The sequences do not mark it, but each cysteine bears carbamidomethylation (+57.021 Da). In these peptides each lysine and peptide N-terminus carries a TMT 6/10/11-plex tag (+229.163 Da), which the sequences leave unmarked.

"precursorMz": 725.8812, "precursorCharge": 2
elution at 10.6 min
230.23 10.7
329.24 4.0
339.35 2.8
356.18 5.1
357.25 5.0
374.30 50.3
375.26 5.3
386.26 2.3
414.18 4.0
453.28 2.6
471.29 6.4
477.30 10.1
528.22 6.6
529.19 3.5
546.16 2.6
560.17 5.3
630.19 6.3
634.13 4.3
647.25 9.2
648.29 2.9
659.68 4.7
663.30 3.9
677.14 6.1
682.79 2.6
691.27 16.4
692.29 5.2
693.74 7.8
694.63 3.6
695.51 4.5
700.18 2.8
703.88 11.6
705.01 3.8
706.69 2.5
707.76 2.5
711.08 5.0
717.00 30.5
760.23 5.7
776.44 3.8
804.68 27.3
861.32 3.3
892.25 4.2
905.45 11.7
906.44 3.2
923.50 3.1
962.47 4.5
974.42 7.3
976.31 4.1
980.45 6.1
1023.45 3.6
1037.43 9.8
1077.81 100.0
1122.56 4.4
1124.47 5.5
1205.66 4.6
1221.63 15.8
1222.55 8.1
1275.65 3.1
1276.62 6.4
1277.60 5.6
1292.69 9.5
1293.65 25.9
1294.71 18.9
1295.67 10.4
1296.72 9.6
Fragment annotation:
374.30  y3+
546.16  y5+
647.25  y6+
923.50  y8+
980.45  y9+
1037.43  y10+
1124.47  y11+
414.18  b2+
471.29  b3+
691.27  b5+
905.45  b7+
1205.66  b10+
1276.62  b11+
356.18  y3-H2O+
630.19  y6-NH3+
453.28  b3-H2O+
386.26  a2+
663.30  a5+
776.44  a6+
717.00  p-H2O++
375.26  y3+ M+1
648.29  y6+ M+1
692.29  b5+ M+1
1277.60  b11+ M+1
Putative peptide: PSGGYITGDQAR
ID confidence: secure, 99%
Elemental formula: C59[13C]4H100N17[15N]O21; Monoisotopic mass: 1449.7415 Da; Intensity explained: 36%; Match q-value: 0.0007; Protein: Intersectin-2 (ITSN2, Q9NZM3); Taxon: Homo sapiens; Precursor neutral mass: 1449.748 Da

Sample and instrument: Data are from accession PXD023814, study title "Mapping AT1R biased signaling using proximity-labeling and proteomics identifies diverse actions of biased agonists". The material is from Homo sapiens. The sample: material: cells (streptavidin-enriched proximity-labeled proteins); genotype: doxycycline-inducible AT1R-APEX overexpression; extract: biotin-streptavidin enrichment; method: TMT multiplexed labeling, Orbitrap. Peptides were produced with trypsin as the protease. The technique used to fragment the peptides was CID. Fragments were measured at unit resolution, so match them within 0.5 m/z.